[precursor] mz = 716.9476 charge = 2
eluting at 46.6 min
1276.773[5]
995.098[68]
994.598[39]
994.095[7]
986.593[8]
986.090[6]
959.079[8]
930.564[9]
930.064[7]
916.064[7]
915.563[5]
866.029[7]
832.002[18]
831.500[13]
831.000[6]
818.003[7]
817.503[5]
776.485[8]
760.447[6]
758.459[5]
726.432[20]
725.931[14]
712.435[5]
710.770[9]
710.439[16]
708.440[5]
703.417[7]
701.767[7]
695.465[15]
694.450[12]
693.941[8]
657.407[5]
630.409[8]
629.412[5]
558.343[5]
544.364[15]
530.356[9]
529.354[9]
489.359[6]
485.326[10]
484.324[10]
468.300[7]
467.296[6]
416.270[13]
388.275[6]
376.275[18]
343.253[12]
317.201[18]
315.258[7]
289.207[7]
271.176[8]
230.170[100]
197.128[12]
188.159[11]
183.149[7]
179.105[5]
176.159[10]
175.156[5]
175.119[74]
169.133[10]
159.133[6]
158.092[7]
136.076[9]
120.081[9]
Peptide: (tmt)-INTVTWLK(tmt)
Conf.: 90%
Explained intensity: 21% | Bond coverage: 6 of 7
Fragment annotation: 230.17 -> cleaved tag; 315.26 -> a1; 343.25 -> b1; 376.28 -> y1; 489.36 -> y2; 558.34 -> b3; 657.41 -> b4; 708.44 -> precursor-NH3²⁺; 758.46 -> b5; 776.49 -> y4

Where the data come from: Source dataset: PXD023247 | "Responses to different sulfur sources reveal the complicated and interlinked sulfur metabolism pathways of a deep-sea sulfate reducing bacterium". This one is from Oceanidesulfovibrio marinus. The proteins underwent trypsin digestion. Acquisition: HCD on Q Exactive Plus.